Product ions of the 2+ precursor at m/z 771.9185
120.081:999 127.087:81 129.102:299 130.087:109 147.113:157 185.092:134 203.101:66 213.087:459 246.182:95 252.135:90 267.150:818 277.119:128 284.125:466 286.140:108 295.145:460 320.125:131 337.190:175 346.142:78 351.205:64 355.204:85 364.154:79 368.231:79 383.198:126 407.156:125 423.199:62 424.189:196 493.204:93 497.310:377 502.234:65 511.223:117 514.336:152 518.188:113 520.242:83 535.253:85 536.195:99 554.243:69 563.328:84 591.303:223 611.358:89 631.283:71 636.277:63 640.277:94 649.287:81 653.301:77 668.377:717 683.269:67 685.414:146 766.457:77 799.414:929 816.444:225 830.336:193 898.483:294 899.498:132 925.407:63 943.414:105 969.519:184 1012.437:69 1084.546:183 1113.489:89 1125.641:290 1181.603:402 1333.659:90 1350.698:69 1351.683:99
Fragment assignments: 147.11 y1 +K; 766.46 y6; 1125.64 y9 +PYV; 563.33 y9^2; 203.10 b2 +TT; 129.10 y1-H2O; 130.09 y1-NH3; 185.09 b2-H2O; 286.14 b3-H2O
Possible identities:
* TTTNPYVLMVLYK (probable, 90%)
Formula: C72H115N15O20S
Error: +3.9 ppm
Bond coverage: 4 of 12
Neutral mass: 1541.822 Da

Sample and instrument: In terms of species, the sample is from Homo sapiens. Proteins were digested with trypsin. The instrument in this experiment was Orbitrap Exploris 480; ions were fragmented by HCD.